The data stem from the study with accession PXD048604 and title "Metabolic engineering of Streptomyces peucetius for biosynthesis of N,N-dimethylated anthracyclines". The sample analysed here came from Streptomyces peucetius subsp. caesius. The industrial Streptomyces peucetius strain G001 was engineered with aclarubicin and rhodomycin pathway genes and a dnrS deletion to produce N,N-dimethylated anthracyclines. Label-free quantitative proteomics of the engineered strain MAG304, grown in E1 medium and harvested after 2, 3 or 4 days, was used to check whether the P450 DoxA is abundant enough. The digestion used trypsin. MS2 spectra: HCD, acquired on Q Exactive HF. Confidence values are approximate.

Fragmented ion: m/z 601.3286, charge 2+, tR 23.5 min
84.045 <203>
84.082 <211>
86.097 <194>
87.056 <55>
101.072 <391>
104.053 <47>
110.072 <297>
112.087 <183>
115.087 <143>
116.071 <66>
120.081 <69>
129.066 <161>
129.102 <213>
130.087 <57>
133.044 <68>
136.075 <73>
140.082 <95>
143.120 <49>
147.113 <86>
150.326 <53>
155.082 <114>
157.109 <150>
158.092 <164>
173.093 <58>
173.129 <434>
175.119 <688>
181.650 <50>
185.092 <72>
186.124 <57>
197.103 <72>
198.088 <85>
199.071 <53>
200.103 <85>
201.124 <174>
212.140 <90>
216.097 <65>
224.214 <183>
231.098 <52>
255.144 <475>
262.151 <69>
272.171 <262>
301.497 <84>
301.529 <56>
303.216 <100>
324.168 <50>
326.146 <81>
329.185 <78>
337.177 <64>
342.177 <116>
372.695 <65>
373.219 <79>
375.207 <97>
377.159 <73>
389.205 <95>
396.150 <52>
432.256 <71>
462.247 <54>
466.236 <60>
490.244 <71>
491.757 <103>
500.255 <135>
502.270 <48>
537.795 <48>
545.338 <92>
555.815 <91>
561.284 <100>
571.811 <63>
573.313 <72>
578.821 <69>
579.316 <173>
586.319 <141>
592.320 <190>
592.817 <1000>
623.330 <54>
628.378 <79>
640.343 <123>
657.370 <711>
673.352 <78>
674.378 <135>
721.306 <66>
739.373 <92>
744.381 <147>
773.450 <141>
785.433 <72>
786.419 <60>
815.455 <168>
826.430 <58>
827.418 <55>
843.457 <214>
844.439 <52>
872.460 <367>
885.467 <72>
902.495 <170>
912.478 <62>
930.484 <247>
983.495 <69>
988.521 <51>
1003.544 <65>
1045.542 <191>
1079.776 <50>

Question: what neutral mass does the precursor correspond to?
Taking the proton mass 1.00728 off the m/z and then multiplying by 2 gives 1200.643 Da.

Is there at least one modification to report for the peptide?
Yes. Modification(s): carbamidomethylation on C3.

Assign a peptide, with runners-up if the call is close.
RGC[+57.0215]TVVAVSPR
Confidence in the match: near certain, 99%

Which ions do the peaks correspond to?
175.12: y1
272.17: y2
628.38: y6
988.52: y9
1045.54: y10
673.35: b6
337.18: b6 2+
744.38: b7
372.70: b7 2+
843.46: b8
930.48: b9
157.11: y1-H2O
158.09: y1-NH3
255.14: y2-NH3
342.18: y3-NH3
197.10: b2-NH3
826.43: b8-NH3
912.48: b9-H2O
815.46: a8
592.32: precursor-H2O 2+
592.82: precursor-NH3 2+
112.09: Imm-R-NH3
133.04: Imm-C(cam)

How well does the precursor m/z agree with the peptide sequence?
The m/z should be 601.3271 in theory, so the error is +2.4 ppm.

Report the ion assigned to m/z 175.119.
The peak at m/z 175.119 is y1: the last residue (R), charge 1+.

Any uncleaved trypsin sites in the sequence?
1, on the C-terminal side of R1.